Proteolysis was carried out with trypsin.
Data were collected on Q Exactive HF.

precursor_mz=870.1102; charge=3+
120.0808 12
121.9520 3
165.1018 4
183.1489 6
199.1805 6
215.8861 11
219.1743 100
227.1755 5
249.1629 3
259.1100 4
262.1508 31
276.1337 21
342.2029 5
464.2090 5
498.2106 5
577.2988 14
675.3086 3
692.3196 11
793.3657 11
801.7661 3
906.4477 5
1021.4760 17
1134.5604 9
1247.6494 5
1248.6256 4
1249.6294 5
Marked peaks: 262.1508 y2, 464.2090 y4, 577.2988 y5, 692.3196 y6, 906.4477 y8, 1021.4760 y9, 1134.5604 y10, 1247.6494 y11, 276.1337 b2, 259.1100 b2-NH3, 199.1805 int LI-CO, 227.1755 int LI, 342.2029 int LLD, 120.0808 immonium F
Proposed peptide: FQFPTDGASSPLILLDLTDLSDSR 90%
Molecular formula: C116H182N28O40
Share of listed intensity explained: 49%
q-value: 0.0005
Precursor neutral mass: 2607.309 Da
Order not fixed by the main ion series: F1-Q2, F3-I13, L17-T18, S21-D22, S23-R24